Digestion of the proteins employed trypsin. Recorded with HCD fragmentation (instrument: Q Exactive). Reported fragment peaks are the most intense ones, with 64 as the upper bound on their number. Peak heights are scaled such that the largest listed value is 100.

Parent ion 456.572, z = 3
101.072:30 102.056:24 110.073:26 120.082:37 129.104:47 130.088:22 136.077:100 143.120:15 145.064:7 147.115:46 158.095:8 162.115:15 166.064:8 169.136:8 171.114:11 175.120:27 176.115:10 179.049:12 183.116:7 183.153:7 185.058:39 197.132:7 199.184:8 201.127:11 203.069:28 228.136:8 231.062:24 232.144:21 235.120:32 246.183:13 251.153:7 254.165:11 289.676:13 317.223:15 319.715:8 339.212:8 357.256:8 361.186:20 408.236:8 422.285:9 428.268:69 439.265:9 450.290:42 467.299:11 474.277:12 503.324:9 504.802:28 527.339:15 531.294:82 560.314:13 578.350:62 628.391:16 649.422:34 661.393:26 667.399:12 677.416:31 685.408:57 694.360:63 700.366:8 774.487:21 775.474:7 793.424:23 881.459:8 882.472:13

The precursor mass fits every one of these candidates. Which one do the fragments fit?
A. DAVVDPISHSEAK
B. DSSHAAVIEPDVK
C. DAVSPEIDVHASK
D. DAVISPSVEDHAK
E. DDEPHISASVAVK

Candidate E, DDEPHISASVAVK. The counts of b and y ions that match are 1 for A, 3 for B, 1 for C, 1 for D and 8 for E.

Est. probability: 99%
Peak assignments: 129.104 is y1-H2O+; 147.115 is y1+; 203.069 is a2+; 504.802 is y10++; 661.393 is y7+; 110.073 is imm. H; 102.056 is imm. E; 231.062 is b2+; 130.088 is y1-NH3+; 774.487 is y8+; 317.223 is y3+; 560.314 is y11-H2O++; 246.183 is y2+; 503.324 is y5+